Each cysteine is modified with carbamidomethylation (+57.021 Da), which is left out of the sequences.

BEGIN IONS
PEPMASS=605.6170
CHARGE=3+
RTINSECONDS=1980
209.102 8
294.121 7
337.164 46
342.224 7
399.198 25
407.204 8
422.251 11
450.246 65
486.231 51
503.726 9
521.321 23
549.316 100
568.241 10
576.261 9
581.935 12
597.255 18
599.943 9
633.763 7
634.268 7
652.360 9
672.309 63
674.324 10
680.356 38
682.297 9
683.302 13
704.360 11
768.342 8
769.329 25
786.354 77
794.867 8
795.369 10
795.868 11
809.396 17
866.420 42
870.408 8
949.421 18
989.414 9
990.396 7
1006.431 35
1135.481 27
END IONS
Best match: AHQLVMEGYNWSHDK (99%)
Mods: none
Molecular formula: C80H115N23O24S
Monoisotopic mass: 1813.8206 Da
Error: +4.7 ppm
Matched intensity: 89%
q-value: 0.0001
Measured neutral mass: 1813.829 Da
Stretches of unproven order: H13-K15
Annotation:
b5+ 549.32
y6+ 786.35
b4+ 450.25
y5+ 672.31
y4+ 486.23
b3+ 337.16
b8+ 866.42
b6+ 680.36
y8+ 1006.43
y9+ 1135.48
y6-NH3+ 769.33
y3+ 399.20
a5+ 521.32
y7+ 949.42
b7+ 809.40
y11++ 683.30
y14+++ 581.94
y13-H2O++ 13C2 795.87
a4+ 422.25
y9++ 568.24
y13-H2O++ 13C 795.37
precursor-NH3+++ 599.94
y8-NH3+ 989.41
a6+ 652.36
y8++ 503.73
b2+ 209.10
y6-H2O+ 768.34
y13-H2O++ 794.87
y10++ 633.76
y10++ 13C 634.27

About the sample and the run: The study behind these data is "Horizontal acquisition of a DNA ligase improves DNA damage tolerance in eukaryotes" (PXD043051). The material is from Adineta vaga. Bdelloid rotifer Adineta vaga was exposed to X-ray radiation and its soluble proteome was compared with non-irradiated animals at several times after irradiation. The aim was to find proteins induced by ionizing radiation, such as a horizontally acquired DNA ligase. Conditions of this sample: material: whole animal soluble protein extract. Proteolysis: trypsin. Data were collected on timsTOF Pro.